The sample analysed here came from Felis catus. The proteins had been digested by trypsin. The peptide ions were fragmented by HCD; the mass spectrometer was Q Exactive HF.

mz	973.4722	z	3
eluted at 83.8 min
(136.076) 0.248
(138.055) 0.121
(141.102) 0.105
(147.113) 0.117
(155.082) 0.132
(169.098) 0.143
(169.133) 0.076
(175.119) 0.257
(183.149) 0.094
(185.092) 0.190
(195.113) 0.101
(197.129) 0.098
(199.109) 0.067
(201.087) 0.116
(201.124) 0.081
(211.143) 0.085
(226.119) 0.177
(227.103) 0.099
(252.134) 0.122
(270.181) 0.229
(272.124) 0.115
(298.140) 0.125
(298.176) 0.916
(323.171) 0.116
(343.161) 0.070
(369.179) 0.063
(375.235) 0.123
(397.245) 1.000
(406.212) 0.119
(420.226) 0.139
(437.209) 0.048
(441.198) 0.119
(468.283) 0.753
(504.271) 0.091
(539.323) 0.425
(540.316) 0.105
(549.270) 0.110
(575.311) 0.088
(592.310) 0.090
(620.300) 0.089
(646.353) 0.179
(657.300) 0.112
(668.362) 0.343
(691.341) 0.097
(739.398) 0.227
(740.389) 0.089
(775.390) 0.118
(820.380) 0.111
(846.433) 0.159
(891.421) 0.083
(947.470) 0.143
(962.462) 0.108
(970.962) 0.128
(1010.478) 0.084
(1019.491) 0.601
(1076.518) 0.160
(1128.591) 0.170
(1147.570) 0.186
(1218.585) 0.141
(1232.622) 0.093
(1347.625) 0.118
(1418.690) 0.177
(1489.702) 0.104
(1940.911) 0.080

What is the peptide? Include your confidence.
[Acetyl]-AALVAAEAAAPPGPAEAAEAAETAEAAELSR [0.99]

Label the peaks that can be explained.
175.119 = y1; 375.235 = y3; 504.271 = y4; 575.311 = y5; 646.353 = y6; 775.390 = y7; 846.433 = y8; 947.470 = y9; 1076.518 = y10; 1147.570 = y11; 1218.585 = y12; 1347.625 = y13; 1418.690 = y14; 1489.702 = y15; 1940.911 = y20; 970.962 = y20++; 1019.491 = y21++; 185.092 = b2; 298.176 = b3; 397.245 = b4; 468.283 = b5; 539.323 = b6; 668.362 = b7; 739.398 = b8; 962.462 = y20-NH3++; 1010.478 = y21-H2O++; 270.181 = a3; 141.102 = int AP-CO; 155.082 = int PG; 169.098 = int AP; 195.113 = int PP; 201.087 = int AE; 201.124 = int LS; 226.119 = int GPA; 252.134 = int PPG; 272.124 = int AAE; 298.140 = int PAE; 323.171 = int APPG; 343.161 = int AAEA; 369.179 = int PAEA; 420.226 = int PPGPA; 549.270 = int PPGPAE